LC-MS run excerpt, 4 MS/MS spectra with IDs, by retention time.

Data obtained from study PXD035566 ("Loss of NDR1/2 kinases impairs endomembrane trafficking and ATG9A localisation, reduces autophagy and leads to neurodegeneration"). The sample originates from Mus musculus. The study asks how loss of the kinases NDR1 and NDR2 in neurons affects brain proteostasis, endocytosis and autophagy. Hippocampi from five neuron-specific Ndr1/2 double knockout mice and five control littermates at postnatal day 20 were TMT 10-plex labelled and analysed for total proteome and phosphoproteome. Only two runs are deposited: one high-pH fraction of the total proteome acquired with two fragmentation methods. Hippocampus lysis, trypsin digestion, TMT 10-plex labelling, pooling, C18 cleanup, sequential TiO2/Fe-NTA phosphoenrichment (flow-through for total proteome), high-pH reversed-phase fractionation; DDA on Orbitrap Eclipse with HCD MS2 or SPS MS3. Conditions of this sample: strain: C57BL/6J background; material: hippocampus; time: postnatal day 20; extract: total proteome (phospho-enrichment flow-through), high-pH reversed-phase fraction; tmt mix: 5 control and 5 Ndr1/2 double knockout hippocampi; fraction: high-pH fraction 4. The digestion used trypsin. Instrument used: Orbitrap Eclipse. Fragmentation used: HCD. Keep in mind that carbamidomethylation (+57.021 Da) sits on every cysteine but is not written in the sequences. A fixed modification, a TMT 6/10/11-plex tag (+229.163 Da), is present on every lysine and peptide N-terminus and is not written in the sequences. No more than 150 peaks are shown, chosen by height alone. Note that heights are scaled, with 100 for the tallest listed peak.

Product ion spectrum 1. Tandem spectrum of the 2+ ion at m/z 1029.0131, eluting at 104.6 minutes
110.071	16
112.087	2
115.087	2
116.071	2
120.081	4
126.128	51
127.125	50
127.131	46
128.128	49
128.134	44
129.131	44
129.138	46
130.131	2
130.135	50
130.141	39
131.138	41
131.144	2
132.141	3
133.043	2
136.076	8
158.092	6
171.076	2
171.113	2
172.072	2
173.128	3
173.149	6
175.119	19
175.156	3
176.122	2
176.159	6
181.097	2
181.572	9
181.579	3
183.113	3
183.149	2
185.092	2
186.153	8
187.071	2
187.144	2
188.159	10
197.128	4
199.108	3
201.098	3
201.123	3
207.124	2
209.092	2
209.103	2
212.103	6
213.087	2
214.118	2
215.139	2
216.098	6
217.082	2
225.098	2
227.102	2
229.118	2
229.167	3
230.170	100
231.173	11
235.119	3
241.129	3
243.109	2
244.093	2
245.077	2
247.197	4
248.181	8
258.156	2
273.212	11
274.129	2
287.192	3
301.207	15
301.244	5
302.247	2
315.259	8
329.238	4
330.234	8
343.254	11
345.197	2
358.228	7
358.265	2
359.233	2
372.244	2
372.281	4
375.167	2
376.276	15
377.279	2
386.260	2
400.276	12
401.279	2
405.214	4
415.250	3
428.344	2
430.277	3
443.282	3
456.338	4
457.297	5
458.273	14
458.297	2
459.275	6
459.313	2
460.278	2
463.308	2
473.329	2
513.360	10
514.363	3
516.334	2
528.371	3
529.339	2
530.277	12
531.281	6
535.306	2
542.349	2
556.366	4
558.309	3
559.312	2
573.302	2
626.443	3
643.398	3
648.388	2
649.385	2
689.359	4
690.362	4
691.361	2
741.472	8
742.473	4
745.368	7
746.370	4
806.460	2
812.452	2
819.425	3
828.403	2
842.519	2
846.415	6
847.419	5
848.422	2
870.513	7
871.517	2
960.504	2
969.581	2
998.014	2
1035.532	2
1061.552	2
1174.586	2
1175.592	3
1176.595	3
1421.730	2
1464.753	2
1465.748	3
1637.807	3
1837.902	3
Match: QGDTNTITNVFDTVM[+15.9949]R, fairly confident, 90%
Modified residues: oxidation on M15
Calculated monoisotopic mass: 2056.0098 Da
Precursor error: +0.9 ppm
Stretches of unproven order: T4-N5, I7-N9, V10-M15
What each peak is: [(112.087, "imm R-NH3"), (120.081, "imm F"), (126.128, "tag reporter"), (127.125, "tag reporter"), (127.131, "tag reporter"), (128.128, "tag reporter"), (128.134, "tag reporter"), (129.131, "tag reporter"), (129.138, "tag reporter"), (130.131, "tag reporter"), (130.135, "tag reporter"), (130.141, "tag reporter"), (131.138, "tag reporter"), (131.144, "tag reporter"), (132.141, "tag reporter M+1"), (158.092, "y1-NH3"), (175.119, "y1"), (176.122, "y1 M+1"), (230.170, "cleaved tag"), (231.173, "cleaved tag M+1"), (258.156, "y2-CH4SO"), (330.234, "a1"), (358.228, "b1"), (359.233, "b1 M+1"), (415.250, "b2"), (458.273, "y4-CH4SO"), (459.275, "y4-CH4SO M+1"), (460.278, "y4-CH4SO M+2"), (530.277, "b3"), (531.281, "b3 M+1"), (573.302, "y5-CH4SO"), (745.368, "b5"), (746.370, "b5 M+1"), (828.403, "b6-H2O"), (846.415, "b6"), (847.419, "b6 M+1"), (848.422, "b6 M+2"), (1174.586, "b9"), (1175.592, "b9 M+1"), (1176.595, "b9 M+2")]

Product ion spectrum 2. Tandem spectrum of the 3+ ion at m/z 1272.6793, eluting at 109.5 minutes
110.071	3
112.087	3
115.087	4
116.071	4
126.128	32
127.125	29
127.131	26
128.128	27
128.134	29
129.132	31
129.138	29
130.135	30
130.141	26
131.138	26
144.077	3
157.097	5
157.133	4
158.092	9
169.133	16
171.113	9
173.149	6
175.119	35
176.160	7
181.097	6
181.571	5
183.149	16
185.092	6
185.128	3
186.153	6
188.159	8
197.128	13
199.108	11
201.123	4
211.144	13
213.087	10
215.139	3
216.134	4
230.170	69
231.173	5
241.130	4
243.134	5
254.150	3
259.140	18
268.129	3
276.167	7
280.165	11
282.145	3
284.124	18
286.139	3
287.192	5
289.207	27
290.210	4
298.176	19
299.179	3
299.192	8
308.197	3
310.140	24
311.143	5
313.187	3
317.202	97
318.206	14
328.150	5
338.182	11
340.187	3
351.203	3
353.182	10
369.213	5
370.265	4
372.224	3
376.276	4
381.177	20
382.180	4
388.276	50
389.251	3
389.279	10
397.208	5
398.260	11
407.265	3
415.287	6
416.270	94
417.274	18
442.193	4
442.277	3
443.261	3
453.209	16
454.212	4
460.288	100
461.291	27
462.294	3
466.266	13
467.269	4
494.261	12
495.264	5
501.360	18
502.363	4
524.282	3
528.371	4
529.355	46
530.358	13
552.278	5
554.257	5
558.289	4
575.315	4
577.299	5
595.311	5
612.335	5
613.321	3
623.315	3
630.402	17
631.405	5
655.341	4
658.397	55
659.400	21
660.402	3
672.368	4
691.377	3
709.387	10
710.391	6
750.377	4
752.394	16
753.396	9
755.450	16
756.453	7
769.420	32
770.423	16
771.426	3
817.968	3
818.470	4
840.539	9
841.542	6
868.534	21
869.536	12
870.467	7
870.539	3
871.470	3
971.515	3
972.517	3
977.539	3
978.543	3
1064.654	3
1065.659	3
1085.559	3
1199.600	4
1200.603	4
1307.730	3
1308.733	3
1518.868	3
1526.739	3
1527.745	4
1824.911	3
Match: SVIEPLPVTPTRDVATSPISPTENNTTPPDALTR, confident, 99%
Modified residues: only the fixed ones
Calculated monoisotopic mass: 3815.0156 Da
Precursor error: +0.1 ppm
Stretches of unproven order: P7-V8, T9-D13, V14-S20, P21-E23
What each peak is: [(112.087, "imm R-NH3"), (126.128, "tag reporter"), (127.125, "tag reporter"), (127.131, "tag reporter"), (128.128, "tag reporter"), (128.134, "tag reporter"), (129.132, "tag reporter"), (129.138, "tag reporter"), (130.135, "tag reporter"), (130.141, "tag reporter"), (131.138, "tag reporter"), (157.097, "internal-SP-CO"), (157.133, "internal-AL-CO"), (158.092, "y1-NH3"), (169.133, "internal-PV-CO"), (171.113, "internal-VA"), (175.119, "y1"), (181.097, "internal-TP-H2O"), (183.149, "internal-PL-CO"), (185.092, "internal-SP"), (185.128, "internal-AL"), (197.128, "internal-PV"), (199.108, "internal-TP"), (201.123, "internal-VT"), (211.144, "internal-PL"), (213.087, "internal-PD"), (215.139, "internal-LT"), (230.170, "cleaved tag"), (231.173, "cleaved tag M+1"), (243.134, "internal-IE"), (259.140, "y2-NH3"), (276.167, "y2"), (280.165, "internal-PVT-H2O"), (284.124, "internal-PDA"), (286.139, "internal-DVA"), (289.207, "a1"), (290.210, "a1 M+1"), (298.176, "internal-PVT"), (299.179, "internal-PVT M+1"), (308.197, "internal-PLP"), (310.140, "internal-PPD"), (311.143, "internal-PPD M+1"), (317.202, "b1"), (318.206, "b1 M+1"), (328.150, "internal-PTE"), (340.187, "internal-IEP"), (372.224, "y3-NH3"), (381.177, "internal-PPDA"), (382.180, "internal-PPDA M+1"), (388.276, "a2"), (389.251, "y3"), (389.279, "a2 M+1"), (397.208, "internal-TTPP"), (398.260, "b2-H2O"), (407.265, "internal-PLPV"), (416.270, "b2"), (417.274, "b2 M+1"), (442.193, "internal-PTEN"), (442.277, "y4-H2O"), (443.261, "y4-NH3"), (460.288, "y4"), (461.291, "y4 M+1"), (462.294, "y4 M+2"), (494.261, "internal-PPDAL"), (495.264, "internal-PPDAL M+1"), (501.360, "a3"), (502.363, "a3 M+1"), (529.355, "b3"), (530.358, "b3 M+1"), (558.289, "y5-NH3"), (575.315, "y5"), (595.311, "internal-PPDALT"), (630.402, "a4"), (631.405, "a4 M+1"), (655.341, "y6-NH3"), (658.397, "b4"), (659.400, "b4 M+1"), (660.402, "b4 M+2"), (672.368, "y6"), (752.394, "y7-NH3"), (753.396, "y7-NH3 M+1"), (755.450, "b5"), (756.453, "b5 M+1"), (769.420, "y7"), (770.423, "y7 M+1"), (771.426, "y7 M+2"), (817.968, "b13^2+"), (818.470, "b13^2+ M+1"), (840.539, "a6"), (841.542, "a6 M+1"), (868.534, "b6"), (869.536, "b6 M+1"), (870.467, "y8"), (870.539, "b6 M+2"), (871.470, "y8 M+1"), (971.515, "y9"), (972.517, "y9 M+1"), (1064.654, "b8"), (1065.659, "b8 M+1"), (1085.559, "y10"), (1199.600, "y11"), (1200.603, "y11 M+1"), (1526.739, "y14"), (1527.745, "y14 M+1")]

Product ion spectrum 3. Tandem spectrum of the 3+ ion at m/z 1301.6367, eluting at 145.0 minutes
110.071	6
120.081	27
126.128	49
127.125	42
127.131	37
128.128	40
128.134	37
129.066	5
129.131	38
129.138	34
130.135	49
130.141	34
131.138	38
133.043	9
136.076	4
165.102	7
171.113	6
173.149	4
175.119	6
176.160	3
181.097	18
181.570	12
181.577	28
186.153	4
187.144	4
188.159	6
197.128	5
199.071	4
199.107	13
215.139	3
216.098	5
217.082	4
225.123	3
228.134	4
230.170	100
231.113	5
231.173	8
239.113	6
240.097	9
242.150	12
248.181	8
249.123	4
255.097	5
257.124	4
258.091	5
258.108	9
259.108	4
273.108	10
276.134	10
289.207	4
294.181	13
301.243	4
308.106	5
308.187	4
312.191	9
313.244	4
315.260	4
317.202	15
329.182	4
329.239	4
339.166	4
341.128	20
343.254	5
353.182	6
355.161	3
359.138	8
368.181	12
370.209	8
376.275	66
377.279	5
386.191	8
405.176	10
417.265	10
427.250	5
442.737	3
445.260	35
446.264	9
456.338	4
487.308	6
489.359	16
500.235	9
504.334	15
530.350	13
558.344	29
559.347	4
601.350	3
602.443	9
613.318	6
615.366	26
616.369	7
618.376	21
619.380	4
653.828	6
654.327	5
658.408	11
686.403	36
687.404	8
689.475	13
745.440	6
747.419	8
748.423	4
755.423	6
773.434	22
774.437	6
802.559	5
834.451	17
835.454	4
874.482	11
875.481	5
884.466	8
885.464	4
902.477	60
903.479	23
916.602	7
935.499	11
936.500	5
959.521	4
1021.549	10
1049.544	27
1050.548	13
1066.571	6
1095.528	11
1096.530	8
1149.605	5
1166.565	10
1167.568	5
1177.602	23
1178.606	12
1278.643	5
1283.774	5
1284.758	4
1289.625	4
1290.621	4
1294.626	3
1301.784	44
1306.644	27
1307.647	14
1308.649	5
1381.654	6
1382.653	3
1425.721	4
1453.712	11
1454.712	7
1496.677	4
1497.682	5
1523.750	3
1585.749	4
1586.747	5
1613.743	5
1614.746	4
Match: SQIGASEFQEFCPTILQQLDSQACTSENQK, confident, 99%
Modified residues: only the fixed ones
Calculated monoisotopic mass: 3901.8868 Da
Precursor error: +0.4 ppm
Stretches of unproven order: P13-L19
What each peak is: [(120.081, "imm F"), (126.128, "tag reporter"), (127.125, "tag reporter"), (127.131, "tag reporter"), (128.128, "tag reporter"), (128.134, "tag reporter"), (129.066, "internal-GA"), (129.131, "tag reporter"), (129.138, "tag reporter"), (130.135, "tag reporter"), (130.141, "tag reporter"), (131.138, "tag reporter"), (133.043, "imm C(cam)"), (171.113, "internal-IG"), (181.097, "internal-PT-H2O"), (187.144, "internal-TI-CO"), (197.128, "internal-TI-H2O"), (199.071, "internal-SE-H2O"), (199.107, "internal-PT"), (215.139, "internal-TI"), (216.098, "internal-SQ"), (217.082, "internal-SE"), (230.170, "cleaved tag"), (231.173, "cleaved tag M+1"), (240.097, "internal-QE-H2O"), (242.150, "internal-QI"), (257.124, "internal-QQ"), (258.091, "internal-CP"), (258.108, "internal-QE"), (276.134, "internal-FQ"), (289.207, "a1"), (294.181, "internal-PTI-H2O"), (308.106, "internal-FC"), (312.191, "internal-PTI"), (317.202, "b1"), (329.182, "internal-IGAS"), (341.128, "internal-CPT-H2O"), (359.138, "internal-CPT"), (370.209, "internal-LQQ"), (376.275, "y1"), (377.279, "y1 M+1"), (405.176, "internal-EFQ"), (417.265, "a2"), (427.250, "b2-H2O"), (445.260, "b2"), (446.264, "b2 M+1"), (487.308, "y2-NH3"), (504.334, "y2"), (530.350, "a3"), (558.344, "b3"), (559.347, "b3 M+1"), (601.350, "y3-NH3"), (615.366, "b4"), (616.369, "b4 M+1"), (618.376, "y3"), (619.380, "y3 M+1"), (658.408, "a5"), (686.403, "b5"), (687.404, "b5 M+1"), (745.440, "a6"), (747.419, "y4"), (748.423, "y4 M+1"), (755.423, "b6-H2O"), (773.434, "b6"), (774.437, "b6 M+1"), (834.451, "y5"), (835.454, "y5 M+1"), (874.482, "a7"), (875.481, "a7 M+1"), (884.466, "b7-H2O"), (885.464, "b7-H2O M+1"), (902.477, "b7"), (903.479, "b7 M+1"), (935.499, "y6"), (936.500, "y6 M+1"), (1021.549, "a8"), (1049.544, "b8"), (1050.548, "b8 M+1"), (1095.528, "y7"), (1096.530, "y7 M+1"), (1149.605, "a9"), (1166.565, "y8"), (1167.568, "y8 M+1"), (1177.602, "b9"), (1178.606, "b9 M+1"), (1278.643, "a10"), (1289.625, "b10-NH3"), (1290.621, "b10-NH3 M+1"), (1294.626, "y9"), (1306.644, "b10"), (1307.647, "b10 M+1"), (1308.649, "b10 M+2"), (1381.654, "y10"), (1382.653, "y10 M+1"), (1425.721, "a11"), (1453.712, "b11"), (1454.712, "b11 M+1"), (1496.677, "y11"), (1497.682, "y11 M+1"), (1585.749, "a12"), (1586.747, "a12 M+1"), (1613.743, "b12"), (1614.746, "b12 M+1")]

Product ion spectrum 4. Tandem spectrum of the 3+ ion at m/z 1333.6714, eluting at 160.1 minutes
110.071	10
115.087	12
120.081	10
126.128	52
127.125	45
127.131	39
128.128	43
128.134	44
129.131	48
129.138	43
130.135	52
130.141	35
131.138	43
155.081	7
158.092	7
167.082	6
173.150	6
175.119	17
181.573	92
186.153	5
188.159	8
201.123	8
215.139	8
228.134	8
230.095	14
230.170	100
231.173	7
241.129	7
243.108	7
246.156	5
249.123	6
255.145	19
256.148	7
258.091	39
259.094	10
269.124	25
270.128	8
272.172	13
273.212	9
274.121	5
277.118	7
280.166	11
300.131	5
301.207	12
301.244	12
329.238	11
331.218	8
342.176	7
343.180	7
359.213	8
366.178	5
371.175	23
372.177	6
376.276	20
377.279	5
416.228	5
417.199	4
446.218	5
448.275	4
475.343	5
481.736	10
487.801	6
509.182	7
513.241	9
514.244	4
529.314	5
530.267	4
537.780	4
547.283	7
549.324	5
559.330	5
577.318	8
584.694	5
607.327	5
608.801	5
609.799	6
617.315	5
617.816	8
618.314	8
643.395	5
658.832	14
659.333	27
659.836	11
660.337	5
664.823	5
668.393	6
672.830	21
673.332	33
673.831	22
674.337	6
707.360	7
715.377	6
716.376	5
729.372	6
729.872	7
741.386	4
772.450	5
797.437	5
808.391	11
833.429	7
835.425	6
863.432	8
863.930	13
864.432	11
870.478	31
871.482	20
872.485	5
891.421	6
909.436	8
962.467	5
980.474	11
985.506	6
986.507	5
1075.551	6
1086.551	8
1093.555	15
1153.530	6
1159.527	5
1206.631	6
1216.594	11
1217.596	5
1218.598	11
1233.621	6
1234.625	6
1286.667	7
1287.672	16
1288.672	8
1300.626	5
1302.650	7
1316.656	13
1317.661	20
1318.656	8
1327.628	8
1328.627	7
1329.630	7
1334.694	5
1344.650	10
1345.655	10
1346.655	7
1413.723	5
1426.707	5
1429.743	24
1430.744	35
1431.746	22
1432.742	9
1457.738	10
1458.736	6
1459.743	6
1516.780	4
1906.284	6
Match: EGLRECQNQIPGNPCILEFEVSITDLVQNGSPR, fairly confident, 90%
Modified residues: only the fixed ones
Calculated monoisotopic mass: 3997.9829 Da
Precursor error: +2.4 ppm
Stretches of unproven order: G2-L3, R4-N8, P11-N13, P14-V21, S22-I23, L26-Q28, N29-S31
What each peak is: [(120.081, "imm F"), (126.128, "tag reporter"), (127.125, "tag reporter"), (127.131, "tag reporter"), (128.128, "tag reporter"), (128.134, "tag reporter"), (129.131, "tag reporter"), (129.138, "tag reporter"), (130.135, "tag reporter"), (130.141, "tag reporter"), (131.138, "tag reporter"), (158.092, "y1-NH3"), (175.119, "y1"), (230.170, "cleaved tag"), (231.173, "cleaved tag M+1"), (255.145, "y2-NH3"), (256.148, "y2-NH3 M+1"), (269.124, "internal-PGN"), (270.128, "internal-PGN M+1"), (272.172, "y2"), (300.131, "internal-QNG"), (331.218, "a1"), (342.176, "y3-NH3"), (359.213, "b1"), (366.178, "internal-PGNP"), (371.175, "internal-PCI"), (372.177, "internal-PCI M+1"), (417.199, "internal-SITD"), (513.241, "y5-NH3"), (514.244, "y5-NH3 M+1"), (529.314, "b3"), (530.267, "y5"), (608.801, "b8^2+"), (668.393, "b4-NH3"), (672.830, "b9^2+"), (673.332, "b9^2+ M+1"), (673.831, "b9^2+ M+2"), (674.337, "b9^2+ M+3"), (729.372, "b10^2+"), (729.872, "b10^2+ M+1"), (797.437, "b5-NH3"), (863.432, "b13^2+"), (863.930, "b13^2+ M+1"), (864.432, "b13^2+ M+2"), (870.478, "y8"), (871.482, "y8 M+1"), (872.485, "y8 M+2"), (985.506, "y9"), (986.507, "y9 M+1"), (1086.551, "y10"), (1216.594, "b8"), (1217.596, "b8 M+1"), (1286.667, "y12"), (1316.656, "a9"), (1317.661, "a9 M+1"), (1318.656, "a9 M+2"), (1327.628, "b9-NH3"), (1328.627, "b9-NH3 M+1"), (1329.630, "b9-NH3 M+2"), (1344.650, "b9"), (1345.655, "b9 M+1"), (1346.655, "b9 M+2"), (1429.743, "a10"), (1430.744, "a10 M+1"), (1431.746, "a10 M+2"), (1432.742, "a10 M+3"), (1457.738, "b10"), (1458.736, "b10 M+1"), (1459.743, "b10 M+2")]